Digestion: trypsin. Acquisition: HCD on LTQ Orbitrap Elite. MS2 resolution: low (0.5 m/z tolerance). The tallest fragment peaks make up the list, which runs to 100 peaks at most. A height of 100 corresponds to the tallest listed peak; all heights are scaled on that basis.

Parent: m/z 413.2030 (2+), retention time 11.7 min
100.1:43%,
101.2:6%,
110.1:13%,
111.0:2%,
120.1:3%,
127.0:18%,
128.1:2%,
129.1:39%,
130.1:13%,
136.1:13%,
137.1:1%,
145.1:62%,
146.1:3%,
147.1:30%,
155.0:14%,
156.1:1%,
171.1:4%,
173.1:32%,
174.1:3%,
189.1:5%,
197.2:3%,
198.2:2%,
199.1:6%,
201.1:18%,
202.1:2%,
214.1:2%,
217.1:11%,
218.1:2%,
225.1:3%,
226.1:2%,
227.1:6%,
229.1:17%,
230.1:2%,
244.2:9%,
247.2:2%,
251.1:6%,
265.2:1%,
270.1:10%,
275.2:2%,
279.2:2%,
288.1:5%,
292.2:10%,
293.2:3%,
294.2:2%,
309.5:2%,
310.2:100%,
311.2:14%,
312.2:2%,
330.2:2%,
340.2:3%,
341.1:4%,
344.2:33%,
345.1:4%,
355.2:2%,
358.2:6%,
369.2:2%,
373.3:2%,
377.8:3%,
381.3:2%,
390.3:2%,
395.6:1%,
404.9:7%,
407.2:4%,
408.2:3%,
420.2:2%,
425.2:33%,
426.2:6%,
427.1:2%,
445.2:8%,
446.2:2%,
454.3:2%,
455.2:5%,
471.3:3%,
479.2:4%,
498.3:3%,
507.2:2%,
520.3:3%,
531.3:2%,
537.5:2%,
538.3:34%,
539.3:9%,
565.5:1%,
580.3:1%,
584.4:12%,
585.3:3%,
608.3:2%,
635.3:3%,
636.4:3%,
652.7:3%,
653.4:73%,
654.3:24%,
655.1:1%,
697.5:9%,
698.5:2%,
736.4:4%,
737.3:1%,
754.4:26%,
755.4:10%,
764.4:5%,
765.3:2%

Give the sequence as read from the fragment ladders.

The precursor is at m/z 413.2030, its charge is 2+, and its neutral mass is 824.391 Da.

The y series goes from the C-terminus, and its starting value is water plus a proton (19.018):
y1 147.1: +128.1 = K/Q
y2 310.2: +163.1 = Y
y3 425.2: +115.0 = D
y4 538.3: +113.1 = L/I
y5 653.4: +115.1 = D
y6 754.4: +101.0 = T
Delta (MH+ - last y): 71.0 = A

The b-ion series, read from the N-terminus, with a start of 1.007 (one proton):
b2 173.1: +172.1 = a gap (could be A + T, or D + G, in either order)
b3 288.1: +115.0 = D

The sequence assigned to this spectrum is ATDIDYK, and its computed mass is 824.392 Da. Telling L from I or K from Q takes more than these masses.

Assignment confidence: 0.99
Peak annotations: 147.1 is y1 | 310.2 is y2 | 425.2 is y3 | 538.3 is y4 | 653.4 is y5 | 754.4 is y6 | 173.1 is b2 | 288.1 is b3 | 129.1 is y1-H2O | 292.2 is y2-H2O | 407.2 is y3-H2O | 520.3 is y4-H2O | 635.3 is y5-H2O | 736.4 is y6-H2O | 155.0 is b2-H2O | 270.1 is b3-H2O | 498.3 is b5-H2O | 145.1 is a2 | 136.1 is immonium Y | 426.2 is y3 isotope | 539.3 is y4 isotope | 654.3 is y5 isotope | 737.3 is y6-H2O isotope | 755.4 is y6 isotope